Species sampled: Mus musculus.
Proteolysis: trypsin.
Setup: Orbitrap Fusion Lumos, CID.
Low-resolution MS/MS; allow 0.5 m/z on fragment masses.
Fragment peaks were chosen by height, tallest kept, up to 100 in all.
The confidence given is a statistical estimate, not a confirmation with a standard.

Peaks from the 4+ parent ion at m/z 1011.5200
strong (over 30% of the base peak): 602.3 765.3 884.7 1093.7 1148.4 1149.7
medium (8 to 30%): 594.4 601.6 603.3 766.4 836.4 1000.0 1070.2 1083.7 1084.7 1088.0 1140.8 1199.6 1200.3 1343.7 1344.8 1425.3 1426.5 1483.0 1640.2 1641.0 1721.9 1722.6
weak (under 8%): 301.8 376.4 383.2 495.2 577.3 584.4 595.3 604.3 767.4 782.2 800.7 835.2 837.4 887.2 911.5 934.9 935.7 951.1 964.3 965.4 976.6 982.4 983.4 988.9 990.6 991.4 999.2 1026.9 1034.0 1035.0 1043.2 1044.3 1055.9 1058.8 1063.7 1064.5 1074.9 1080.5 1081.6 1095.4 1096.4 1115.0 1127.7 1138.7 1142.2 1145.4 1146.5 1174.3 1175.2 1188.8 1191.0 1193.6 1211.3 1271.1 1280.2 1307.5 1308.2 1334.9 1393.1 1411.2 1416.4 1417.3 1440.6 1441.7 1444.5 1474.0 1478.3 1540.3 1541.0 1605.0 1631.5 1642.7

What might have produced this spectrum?
NPLGLVPVLENSQGHLVTESVITC(cam)EYLDEAYPEK(tmt), 99%

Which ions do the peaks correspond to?
376.4: y1, 602.3: y3, 765.3: y4, 836.4: y5, 965.4: y6, 1080.5: y7, 1193.6: y8, 1088.0: y16^2, 1138.7: y17^2, 495.2: b5, 594.4: b6, 884.7: b17^2, 1000.0: b19^2, 1043.2: b20^2, 1199.6: b23^2, 1640.2: b30^2, 584.4: y3-H2O, 1343.7: b13-H2O, 1083.7: b21-H2O^2, 1641.0: a16, 595.3: b6 M+1, 603.3: y3 M+1, 766.4: y4 M+1, 837.4: y5 M+1, 1081.6: y7 M+1

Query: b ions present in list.
b5, b6, b17, b19, b20, b23 and b30.

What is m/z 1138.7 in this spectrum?
The peak at m/z 1138.7 belongs to y17^2, i.e. the last 17 residues (TESVITCEYLDEAYPEK), charge 2+.